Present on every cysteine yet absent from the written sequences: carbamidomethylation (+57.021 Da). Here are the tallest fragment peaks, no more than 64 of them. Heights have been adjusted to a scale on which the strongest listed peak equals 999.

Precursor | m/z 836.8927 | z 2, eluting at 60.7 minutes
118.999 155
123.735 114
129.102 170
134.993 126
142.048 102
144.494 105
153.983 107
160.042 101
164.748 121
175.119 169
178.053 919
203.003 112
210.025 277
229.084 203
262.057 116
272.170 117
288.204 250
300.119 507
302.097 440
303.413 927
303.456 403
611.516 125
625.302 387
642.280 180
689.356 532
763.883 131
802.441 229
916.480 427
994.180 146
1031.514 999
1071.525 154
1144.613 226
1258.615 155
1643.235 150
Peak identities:
mz,ion
175.119,y1
288.204,y2
689.356,y6
802.441,y7
916.480,y8
1031.514,y9
1144.613,y10
229.084,b2
300.119,b3
642.280,b6
302.097,DAD internal
Hits:
1. (ac)-ADADNLDNLSNAELR, probability 99%
PTMs: acetylation on the N-terminus
Elemental formula: C67H109N21O29
Calculated monoisotopic mass: 1671.7700 Da
Explained intensity: 44%
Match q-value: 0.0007
Source protein: LEM domain-containing protein (Dvir\GJ22457, B4LNL8)
Organism: Drosophila virilis
Residues the ladder does not order: A1-D2, D4-N5, S10-E13

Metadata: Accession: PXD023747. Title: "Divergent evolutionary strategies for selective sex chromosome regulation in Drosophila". The biological material was derived from Drosophila virilis. Sample details: treatment: FLAG pull-down of MSL2vir-FLAG; extract: anti-FLAG affinity purification, on-bead tryptic digest. The protein sample was treated with trypsin for digestion. These are HCD spectra acquired on Q Exactive HF.